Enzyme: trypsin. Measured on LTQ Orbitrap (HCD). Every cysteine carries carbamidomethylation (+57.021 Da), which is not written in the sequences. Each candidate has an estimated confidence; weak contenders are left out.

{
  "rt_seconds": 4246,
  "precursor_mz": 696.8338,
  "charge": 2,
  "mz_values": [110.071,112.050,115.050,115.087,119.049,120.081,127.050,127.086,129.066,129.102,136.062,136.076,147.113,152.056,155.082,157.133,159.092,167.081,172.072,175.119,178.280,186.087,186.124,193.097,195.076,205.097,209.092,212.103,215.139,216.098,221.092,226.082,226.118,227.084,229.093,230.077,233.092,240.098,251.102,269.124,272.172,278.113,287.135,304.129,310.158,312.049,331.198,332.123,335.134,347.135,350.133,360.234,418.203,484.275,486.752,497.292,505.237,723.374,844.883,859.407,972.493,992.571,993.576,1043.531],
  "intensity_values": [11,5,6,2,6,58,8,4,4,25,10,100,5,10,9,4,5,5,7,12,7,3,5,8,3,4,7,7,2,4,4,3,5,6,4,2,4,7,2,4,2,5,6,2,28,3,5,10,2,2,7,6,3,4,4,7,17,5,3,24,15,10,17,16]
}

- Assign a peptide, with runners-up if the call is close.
  DSFALK(+226.08)SNER, probable

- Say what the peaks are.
  imm F at 120.081 | y1 at 175.119 | y2-NH3 at 287.135 | b3-H2O at 332.123 | b3 at 350.133 | y3 at 418.203 | y6(2+) at 486.752 | y4 at 505.237 | y5 at 859.407 | y6 at 972.493 | y7 at 1043.531

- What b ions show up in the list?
  b3.

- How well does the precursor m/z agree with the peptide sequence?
  theoretical_mz=696.8325; error=+1.9 ppm.

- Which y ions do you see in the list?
  y1, y3, y4, y5, y6 and y7.

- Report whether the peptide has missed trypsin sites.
  Zero.